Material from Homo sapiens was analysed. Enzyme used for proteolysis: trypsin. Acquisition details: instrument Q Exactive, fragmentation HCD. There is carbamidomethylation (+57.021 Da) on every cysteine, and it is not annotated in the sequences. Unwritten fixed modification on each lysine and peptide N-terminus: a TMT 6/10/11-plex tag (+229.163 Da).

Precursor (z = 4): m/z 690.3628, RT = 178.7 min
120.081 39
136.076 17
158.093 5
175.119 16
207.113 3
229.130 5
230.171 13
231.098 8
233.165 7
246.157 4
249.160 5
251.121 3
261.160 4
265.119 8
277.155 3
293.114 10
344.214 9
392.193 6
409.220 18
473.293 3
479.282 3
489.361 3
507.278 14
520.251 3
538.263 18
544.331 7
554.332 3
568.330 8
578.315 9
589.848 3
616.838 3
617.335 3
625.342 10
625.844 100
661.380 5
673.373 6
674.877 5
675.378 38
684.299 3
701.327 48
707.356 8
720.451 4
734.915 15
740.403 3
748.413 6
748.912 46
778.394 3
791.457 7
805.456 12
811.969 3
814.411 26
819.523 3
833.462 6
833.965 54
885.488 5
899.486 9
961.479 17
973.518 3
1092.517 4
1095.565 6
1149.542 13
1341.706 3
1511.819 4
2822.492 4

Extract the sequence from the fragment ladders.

The 4+ precursor at m/z 690.3628 corresponds to a neutral mass of 2757.422 Da.

y ladder, read from the C-terminal end, beginning with water plus a proton (19.018):
y1 175.119: +156.101 = R
y2 246.157: +71.038 = A
y3 409.220: +163.063 = Y
y4 538.263: +129.043 = E
y5 701.327: +163.064 = Y
y6 814.411: +113.084 = L/I
y7 961.479: +147.068 = F
y8 1092.517: +131.038 = M
y9 1149.542: +57.025 = G
What is left from the last y ion to MH+: 1608.89 = residues left unassigned

The b-ion series, read from the N-terminus, with a start of 1.007 (one proton):
b1 344.214: +343.207 = N with the terminal +229.16
b2 507.278: +163.064 = Y
b3 578.315: +71.037 = A
b4 707.356: +129.041 = E
b5 778.394: +71.038 = A

Joining the ladders at b 778.394 and y 1149.542: 831.50 = residues left unassigned

Reading, N- to C-terminus: NYAEA(831.50 Da)GMFLYEYAR (unresolved stretches are given as masses). L stands for leucine or isoleucine, which have the same mass.

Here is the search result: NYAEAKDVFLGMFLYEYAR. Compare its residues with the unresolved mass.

K[TMT6plex]DVFL weighs 831.506, for the gap of 831.50.
Whole peptide: calculated 2757.424 Da, measured 2757.422.

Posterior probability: 0.99
Identified fragments:
  175.119 y1 +R
  246.157 y2 +A
  409.220 y3 +Y
  538.263 y4 +E
  701.327 y5 +Y
  814.411 y6 +L
  961.479 y7 +F
  1092.517 y8 +M
  1149.542 y9 +G
  344.214 b1 +N
  507.278 b2 +Y
  578.315 b3 +A
  707.356 b4 +E
  778.394 b5 +A
  568.330 b6²⁺ +K
  625.844 b7²⁺ +D
  675.378 b8²⁺ +V
  748.912 b9²⁺ +F
  805.456 b10²⁺ +L
  833.965 b11²⁺ +G
  899.486 b12²⁺ +M
  158.093 y1-NH3
  229.130 y2-NH3
  392.193 y3-NH3
  520.251 y4-H2O
  684.299 y5-NH3
  616.838 b7-H2O²⁺
  617.335 b7-NH3²⁺
  740.403 b9-NH3²⁺
  479.282 a2
  233.165 internal FL-CO
  249.160 internal LY-CO
  261.160 internal FL
  265.119 internal YE-CO
  277.155 internal LY
  293.114 internal YE
  473.293 internal KD
  544.331 internal AKD
  673.373 internal EAKD
  120.081 immonium F
  136.076 immonium Y
  230.171 tag ion